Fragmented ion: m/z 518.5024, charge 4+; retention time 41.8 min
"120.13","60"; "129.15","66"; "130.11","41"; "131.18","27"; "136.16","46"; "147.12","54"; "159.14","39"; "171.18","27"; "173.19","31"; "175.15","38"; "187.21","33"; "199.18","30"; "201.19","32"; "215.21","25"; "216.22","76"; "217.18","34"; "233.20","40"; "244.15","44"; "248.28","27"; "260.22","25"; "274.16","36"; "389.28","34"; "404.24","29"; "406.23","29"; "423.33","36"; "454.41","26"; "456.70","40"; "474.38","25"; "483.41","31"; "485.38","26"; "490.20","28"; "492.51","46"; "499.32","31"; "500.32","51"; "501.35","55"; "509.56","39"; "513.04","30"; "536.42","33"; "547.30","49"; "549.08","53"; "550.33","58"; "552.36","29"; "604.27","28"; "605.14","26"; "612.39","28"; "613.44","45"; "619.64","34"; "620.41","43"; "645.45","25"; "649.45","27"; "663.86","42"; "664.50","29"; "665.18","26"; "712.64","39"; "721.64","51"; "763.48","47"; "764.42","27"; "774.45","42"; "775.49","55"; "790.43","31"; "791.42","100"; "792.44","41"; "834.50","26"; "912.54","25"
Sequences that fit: {"LC(cam)DQLDTEIAHYHNLTK": "99%"}
Elemental formula: C89H139N25O30S
Precursor mass error: -1.7 ppm
Backbone bonds with an ion: 11 of 16
Protein's organism: Exaiptasia diaphana
Residues the ladder does not order: L1-C2, Q4-L5, A10-H11, H13-L15
Peak assignments:
129.15	y(1)-H2O
136.16	imm(Y)
147.12	y(1)
248.28	y(2)
274.16	b(2)
389.28	b(3)
492.51	y(8) 2+
549.08	y(9) 2+
604.27	y(10)-H2O 2+
612.39	y(5)
613.44	y(10) 2+
663.86	y(11) 2+
721.64	y(12) 2+
775.49	y(6)
912.54	y(7) or b(15) 2+

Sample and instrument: Origin (species): Exaiptasia diaphana. Experimental condition: material: host tissue fraction (symbionts removed). Digestion of the proteins employed trypsin. The measurements used Orbitrap Fusion Lumos as the mass spectrometer and HCD for fragmentation. Expect fragment mass errors of up to 0.5 m/z.